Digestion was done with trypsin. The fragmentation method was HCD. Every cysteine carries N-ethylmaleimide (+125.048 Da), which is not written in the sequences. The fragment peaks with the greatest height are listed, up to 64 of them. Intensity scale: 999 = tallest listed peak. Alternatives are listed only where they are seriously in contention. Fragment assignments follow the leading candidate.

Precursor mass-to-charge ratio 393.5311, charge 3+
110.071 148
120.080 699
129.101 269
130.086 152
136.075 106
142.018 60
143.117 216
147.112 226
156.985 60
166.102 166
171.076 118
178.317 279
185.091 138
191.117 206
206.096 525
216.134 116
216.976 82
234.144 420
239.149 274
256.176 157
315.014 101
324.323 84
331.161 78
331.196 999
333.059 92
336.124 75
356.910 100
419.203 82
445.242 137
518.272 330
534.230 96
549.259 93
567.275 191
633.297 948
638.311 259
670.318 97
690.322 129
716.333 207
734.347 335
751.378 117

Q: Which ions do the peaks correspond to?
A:
120.080: b2-NH3++
129.101: y1-H2O
130.086: y1-NH3
147.112: y1
166.102: y3++
185.091: internal PS
216.134: y2-H2O
234.144: y2
239.149: b2-NH3
256.176: b2
331.161: y6++
331.196: y3
419.203: internal RFD
445.242: y4
518.272: b4
534.230: internal RFDD
633.297: b5
716.333: b6-H2O
734.347: b6

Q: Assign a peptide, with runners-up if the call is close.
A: VRFDDTNPSK, near certain

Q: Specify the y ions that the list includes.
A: y1, y2, y3, y4 and y6.

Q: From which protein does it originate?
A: glutamate--tRNA ligase (Rt10032_c15g5580, A0A511KMG1, Rhodotorula toruloides), residues 253 to 262; the same sequence is also encoded elsewhere (other genes: 2).

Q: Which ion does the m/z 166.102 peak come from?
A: The ion observed at m/z 166.102 is y3++. It represents the last 3 residues (PSK), charge 2+.